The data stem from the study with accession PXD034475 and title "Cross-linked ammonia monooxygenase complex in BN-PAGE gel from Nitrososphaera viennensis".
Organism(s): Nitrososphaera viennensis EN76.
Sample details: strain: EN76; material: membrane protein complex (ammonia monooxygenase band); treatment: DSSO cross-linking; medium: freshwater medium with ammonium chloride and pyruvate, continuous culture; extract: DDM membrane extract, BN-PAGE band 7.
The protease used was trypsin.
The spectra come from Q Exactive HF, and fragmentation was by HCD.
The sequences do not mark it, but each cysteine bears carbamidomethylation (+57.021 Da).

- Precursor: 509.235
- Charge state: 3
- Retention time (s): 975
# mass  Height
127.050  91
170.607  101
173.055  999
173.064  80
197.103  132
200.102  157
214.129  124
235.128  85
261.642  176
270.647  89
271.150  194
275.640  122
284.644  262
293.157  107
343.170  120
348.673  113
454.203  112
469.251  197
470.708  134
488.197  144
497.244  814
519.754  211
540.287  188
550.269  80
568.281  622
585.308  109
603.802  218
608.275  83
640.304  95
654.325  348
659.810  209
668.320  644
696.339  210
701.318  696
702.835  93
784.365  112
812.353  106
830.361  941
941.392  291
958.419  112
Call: GRGPEAQEGRPAES[Formyl]G (prob. 0.90)
Calculated monoisotopic mass: 1524.6917 Da
Share of listed intensity explained: 83%
Bond coverage: 9 of 14
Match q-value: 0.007
Protein: Uncharacterized protein (NVIE_027260, A0A060HVD8)
Position in protein: 30-44
Taxon: Nitrososphaera viennensis
Neutral mass: 1524.683 Da
Peaks accounted for: 173.055 is y2-18, 830.361 is y8, 497.244 is b5, 701.318 is y7, 668.320 is b13^2+, 568.281 is b6, 941.392 is y9-17, 284.644 is b6^2+, 603.802 is b12^2+, 519.754 is b10^2+, 696.339 is b7, 659.810 is b13-17^2+, 469.251 is a5, 271.150 is b3, 540.287 is a6, 200.102 is internal AQ, 488.197 is y5, 470.708 is y9-18^2+, 197.103 is b2-17, 214.129 is b2, 275.640 is b6-18^2+, 343.170 is internal EGR, 348.673 is b7^2+, 958.419 is y9, 812.353 is y8-18, 550.269 is b6-18